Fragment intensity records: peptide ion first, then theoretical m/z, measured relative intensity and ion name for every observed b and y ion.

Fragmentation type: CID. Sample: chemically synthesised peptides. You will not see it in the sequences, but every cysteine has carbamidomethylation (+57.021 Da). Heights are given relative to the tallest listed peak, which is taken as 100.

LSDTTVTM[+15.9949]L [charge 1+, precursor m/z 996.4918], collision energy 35
279.137	1	y2
316.150	6	b3
380.185	64	y3
417.198	14	b4
479.253	31	y4
518.246	15	b5
580.301	26	y5
617.314	90	b6
681.349	15	y6
718.362	35	b7
796.376	14	y7
865.397	100	b8
883.408	10	y8

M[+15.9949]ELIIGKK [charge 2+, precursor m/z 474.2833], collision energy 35
147.113	13	y1
277.085	43	b2
332.229	52	y3
336.244	4	y6++
390.169	100	b3
400.766	9	y7++
401.231	4	b7++
445.313	78	y4
503.253	43	b4
558.397	78	y5
616.337	17	b5
671.481	100	y6
673.359	9	b6
800.524	13	y7
801.454	13	b7

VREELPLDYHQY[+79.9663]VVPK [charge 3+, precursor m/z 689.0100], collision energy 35
244.166	27	y2
314.177	2	b5++
343.234	3	y3
362.703	1	b6++
385.219	1	b3
475.728	12	y7++
476.759	3	b8++
514.262	6	b4
557.260	72	y8++
614.774	4	y9++
627.346	22	b5
671.316	6	y10++
719.842	5	y11++
776.384	5	y12++
812.364	53	b12++
813.391	18	y6
837.483	6	b7
861.898	100	b13++
905.427	1	y14++
911.432	99	b14++
950.450	4	y7
952.510	69	b8
959.959	2	b15++
1113.513	1	y8
1115.573	12	b9
1228.540	1	y9
1252.632	4	b10